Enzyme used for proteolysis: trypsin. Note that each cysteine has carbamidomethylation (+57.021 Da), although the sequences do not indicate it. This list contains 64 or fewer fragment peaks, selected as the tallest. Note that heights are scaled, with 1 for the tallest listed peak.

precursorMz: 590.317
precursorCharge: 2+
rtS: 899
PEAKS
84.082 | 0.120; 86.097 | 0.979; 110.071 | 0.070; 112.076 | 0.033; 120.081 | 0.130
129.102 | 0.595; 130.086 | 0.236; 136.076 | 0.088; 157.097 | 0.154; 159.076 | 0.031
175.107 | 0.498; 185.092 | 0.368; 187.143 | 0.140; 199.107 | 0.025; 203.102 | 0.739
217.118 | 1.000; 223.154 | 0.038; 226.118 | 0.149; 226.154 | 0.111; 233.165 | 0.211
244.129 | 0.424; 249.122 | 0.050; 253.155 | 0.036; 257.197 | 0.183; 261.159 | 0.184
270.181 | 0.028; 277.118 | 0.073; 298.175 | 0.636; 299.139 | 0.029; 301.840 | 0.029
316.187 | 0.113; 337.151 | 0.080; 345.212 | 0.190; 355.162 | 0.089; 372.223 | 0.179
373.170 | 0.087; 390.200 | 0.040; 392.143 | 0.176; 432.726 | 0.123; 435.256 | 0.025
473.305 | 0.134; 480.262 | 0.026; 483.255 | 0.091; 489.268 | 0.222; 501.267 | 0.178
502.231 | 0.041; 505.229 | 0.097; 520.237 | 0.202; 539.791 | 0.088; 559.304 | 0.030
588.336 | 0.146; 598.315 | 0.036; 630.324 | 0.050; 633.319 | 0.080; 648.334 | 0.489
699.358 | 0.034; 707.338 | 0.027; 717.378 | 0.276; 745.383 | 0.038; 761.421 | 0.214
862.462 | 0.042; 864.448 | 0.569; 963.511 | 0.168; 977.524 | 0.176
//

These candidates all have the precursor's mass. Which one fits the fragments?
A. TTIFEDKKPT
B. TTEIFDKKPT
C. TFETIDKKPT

Option A. b and y ions that find a matching peak: 13 for A, 10 for B and 8 for C.

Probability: 99%
Marked peaks: 84.082 (immonium K-NH3); 86.097 (immonium L/I); 120.081 (immonium F); 175.107 (a2); 185.092 (b2-H2O); 199.107 (y2-H2O); 203.102 (b2); 217.118 (y2); 226.154 (int(KP)); 233.165 (int(IF-CO)); 244.129 (int(DK)); 249.122 (int(FE-CO)); 257.197 (int(KK)); 261.159 (int(IF)); 277.118 (int(FE)); 298.175 (b3-H2O); 316.187 (b3); 345.212 (y3); 355.162 (int(EDK-H2O)); 372.223 (int(DKK)); 373.170 (int(EDK)); 390.200 (int(IFE)); 392.143 (int(FED)); 432.726 (y7^2); 473.305 (y4); 480.262 (y8-H2O^2); 489.268 (y8^2); 501.267 (int(EDKK)); 505.229 (int(IFED)); 520.237 (int(FEDK)); 539.791 (y9^2); 588.336 (y5); 699.358 (y6-H2O); 717.378 (y6); 864.448 (y7); 963.511 (b8); 977.524 (y8)